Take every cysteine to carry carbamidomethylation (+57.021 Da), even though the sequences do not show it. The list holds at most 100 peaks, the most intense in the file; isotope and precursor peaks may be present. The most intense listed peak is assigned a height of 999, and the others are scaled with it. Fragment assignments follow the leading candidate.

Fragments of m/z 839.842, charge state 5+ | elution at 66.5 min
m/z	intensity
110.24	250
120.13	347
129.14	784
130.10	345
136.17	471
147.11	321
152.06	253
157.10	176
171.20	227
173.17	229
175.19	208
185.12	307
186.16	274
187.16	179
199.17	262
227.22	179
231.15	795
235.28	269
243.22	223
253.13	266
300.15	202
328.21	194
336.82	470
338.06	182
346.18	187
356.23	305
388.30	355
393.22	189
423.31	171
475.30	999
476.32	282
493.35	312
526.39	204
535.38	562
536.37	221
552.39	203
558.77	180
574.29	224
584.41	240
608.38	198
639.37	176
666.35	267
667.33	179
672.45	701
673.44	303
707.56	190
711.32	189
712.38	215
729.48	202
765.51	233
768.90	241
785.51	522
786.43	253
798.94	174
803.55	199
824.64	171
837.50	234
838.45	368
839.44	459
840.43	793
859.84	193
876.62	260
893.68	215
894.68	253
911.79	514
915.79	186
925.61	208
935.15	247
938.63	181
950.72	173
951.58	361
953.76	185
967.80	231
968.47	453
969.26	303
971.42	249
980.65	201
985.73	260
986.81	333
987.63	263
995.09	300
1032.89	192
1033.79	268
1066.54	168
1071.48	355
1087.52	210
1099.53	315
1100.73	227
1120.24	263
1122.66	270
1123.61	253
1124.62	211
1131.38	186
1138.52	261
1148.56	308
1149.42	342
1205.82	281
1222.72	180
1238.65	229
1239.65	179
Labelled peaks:
110.24,immonium H
120.13,immonium F
129.14,y_1-H2O
147.11,y_1
171.20,b_2
243.22,y_2-NH3
336.82,y_6 2+
356.23,b_4
388.30,y_4
475.30,b_5-H2O
493.35,b_5
535.38,y_5
536.37,y_5 isotope
672.45,y_6
673.44,y_6 isotope
785.51,y_7
786.43,y_7 isotope
837.50,y_15 2+
911.79,b_17 2+
950.72,y_17 2+
985.73,y_9
986.81,y_26 3+
995.09,b_27 3+
1033.79,b_19 2+
1066.54,b_10
1131.38,y_20 2+
1148.56,b_21 2+
1238.65,b_12
1239.65,b_12 isotope
Interpretation: LGGKHPTFVEGDIRNEALMTEILHDHAIDTVIHFAGLK
Certainty: 99%
Lower-ranked matches: none
Elemental formula: C188H296N52O55S; Backbone bonds with an ion: 17 of 37; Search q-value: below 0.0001; Protein match: UDP-glucose 4-epimerase (galE, P09147); Protein positions: 47-84; Organism: Escherichia coli; Measured neutral mass: 4194.174 Da; Residues whose order the peaks leave open: L1-G2, G3-K4, P6-E10, G11-D12, I13-A17, T20-E21, H24-A27, I28-D29, T30-V31, A35-L37

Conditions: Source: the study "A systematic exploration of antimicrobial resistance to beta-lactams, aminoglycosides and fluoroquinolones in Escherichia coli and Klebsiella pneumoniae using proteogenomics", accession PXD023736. The biological source of the sample is Escherichia coli. Proteins were cut into peptides with trypsin. Acquisition: HCD on Orbitrap Fusion Lumos. The fragment scans are low resolution (about ±0.5 m/z).